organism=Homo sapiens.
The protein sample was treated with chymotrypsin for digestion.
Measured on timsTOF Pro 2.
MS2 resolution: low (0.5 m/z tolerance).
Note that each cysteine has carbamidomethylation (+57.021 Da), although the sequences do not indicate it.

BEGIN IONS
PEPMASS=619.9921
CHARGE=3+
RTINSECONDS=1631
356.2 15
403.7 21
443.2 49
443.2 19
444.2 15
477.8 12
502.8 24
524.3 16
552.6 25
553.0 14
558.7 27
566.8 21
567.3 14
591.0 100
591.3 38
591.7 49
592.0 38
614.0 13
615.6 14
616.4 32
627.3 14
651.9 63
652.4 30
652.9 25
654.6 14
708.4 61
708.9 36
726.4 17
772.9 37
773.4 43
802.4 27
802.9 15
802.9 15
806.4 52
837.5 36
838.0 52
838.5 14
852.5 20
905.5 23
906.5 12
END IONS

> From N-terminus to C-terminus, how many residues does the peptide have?
17 amino acid residues.

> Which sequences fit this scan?
SPEEIAVKVVGEHVEVH
Conf.: 99%

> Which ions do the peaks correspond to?
- 403.7: y7^2
- 443.2: b4
- 502.8: y9^2
- 566.8: y10^2
- 591.0: y16^3
- 614.0: parent-H2O^3
- 616.4: y11^2
- 627.3: b6
- 651.9: y12^2
- 708.4: y13^2
- 726.4: b7
- 772.9: y14^2
- 802.4: b15^2
- 806.4: y7
- 837.5: y15^2
- 905.5: y8
- 906.5: y8 13C

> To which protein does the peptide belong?
Heat shock protein beta-6 (HSPB6, O14558), residues 84 to 100.

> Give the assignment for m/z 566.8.
m/z: 566.8 | Ion: y10^2 | Description: the last 10 residues (KVVGEHVEVH), charge 2+